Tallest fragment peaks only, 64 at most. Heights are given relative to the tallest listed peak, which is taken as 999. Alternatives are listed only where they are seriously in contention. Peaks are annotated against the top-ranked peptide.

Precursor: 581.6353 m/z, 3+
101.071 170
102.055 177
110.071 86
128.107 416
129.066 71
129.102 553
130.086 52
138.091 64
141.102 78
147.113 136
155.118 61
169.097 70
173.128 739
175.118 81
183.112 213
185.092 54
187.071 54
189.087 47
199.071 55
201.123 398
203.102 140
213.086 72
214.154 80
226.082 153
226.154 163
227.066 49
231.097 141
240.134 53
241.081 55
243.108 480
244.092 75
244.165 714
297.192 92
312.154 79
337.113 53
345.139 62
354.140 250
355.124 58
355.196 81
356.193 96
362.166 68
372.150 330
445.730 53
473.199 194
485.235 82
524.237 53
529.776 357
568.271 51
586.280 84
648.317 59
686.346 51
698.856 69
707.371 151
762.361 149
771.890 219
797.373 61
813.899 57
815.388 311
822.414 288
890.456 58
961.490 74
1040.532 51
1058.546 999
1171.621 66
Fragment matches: 101.071 [immonium Q], 102.055 [immonium E], 129.102 [y1-H2O], 130.086 [y1-NH3], 141.102 [int PA-CO], 147.113 [y1], 169.097 [int PA], 173.128 [a2], 183.112 [b2-H2O], 189.087 [int ST], 201.123 [b2], 203.102 [int TE-CO], 213.086 [int TE-H2O], 226.082 [int EN-H2O], 226.154 [y2-H2O], 231.097 [int TE], 243.108 [int NQ], 244.092 [int EN], 244.165 [y2], 297.192 [int PAK], 312.154 [b3-H2O], 345.139 [int TEN], 354.140 [int ENQ-H2O], 355.196 [y3-H2O], 356.193 [int NQI], 372.150 [int ENQ], 445.730 [y8^2], 473.199 [int TENQ], 485.235 [int ENQI], 529.776 [y10^2], 648.317 [y6], 698.856 [y13-NH3^2], 707.371 [y13^2], 762.361 [y7], 771.890 [y14^2], 813.899 [y15-NH3^2], 822.414 [y15^2], 890.456 [y8], 961.490 [y9], 1040.532 [y10-H2O], 1058.546 [y10], 1171.621 [y11]
Candidate sequences: {"VTENQIPAKNSSTEPK": "secure"}
Modifications: none
Calculated monoisotopic mass: 1741.8846 Da
Error: -0.3 ppm
Cleavages seen: 11 of 15
Taxon: Homo sapiens
Neutral mass: 1741.884 Da

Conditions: The sample is from Homo sapiens. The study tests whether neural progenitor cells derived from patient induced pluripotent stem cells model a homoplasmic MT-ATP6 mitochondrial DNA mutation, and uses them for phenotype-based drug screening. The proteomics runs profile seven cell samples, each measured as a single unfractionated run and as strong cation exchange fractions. The sample: method: strong cation exchange fractionation; extract: strong cation exchange peptide fraction; fraction: SCX fraction 3. Protease: trypsin. Precursors were fragmented using HCD.